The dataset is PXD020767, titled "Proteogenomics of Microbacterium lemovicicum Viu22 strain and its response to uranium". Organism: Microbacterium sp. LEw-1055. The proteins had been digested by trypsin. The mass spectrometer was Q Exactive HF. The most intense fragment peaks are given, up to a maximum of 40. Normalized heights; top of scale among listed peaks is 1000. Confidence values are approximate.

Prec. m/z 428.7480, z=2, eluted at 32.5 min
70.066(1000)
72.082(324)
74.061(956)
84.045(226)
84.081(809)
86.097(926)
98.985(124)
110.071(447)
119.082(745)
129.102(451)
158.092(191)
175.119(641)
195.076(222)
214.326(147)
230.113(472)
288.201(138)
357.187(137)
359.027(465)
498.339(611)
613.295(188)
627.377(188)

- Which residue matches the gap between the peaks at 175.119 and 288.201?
  Delta = 113.082; match: leucine or isoleucine (L/I) (residue mass 113.084).

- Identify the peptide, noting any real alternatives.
  TQEPLLR
Chance of being right: 98%

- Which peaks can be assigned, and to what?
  [(175.12, "y1"), (288.20, "y2"), (498.34, "y4"), (627.38, "y5"), (230.11, "b2"), (158.09, "y1-NH3"), (74.06, "a1"), (70.07, "imm P"), (84.05, "imm E-H2O"), (86.10, "imm L/I")]

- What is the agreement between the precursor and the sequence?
  Theory gives m/z 428.7480; the error is then 0.0 ppm.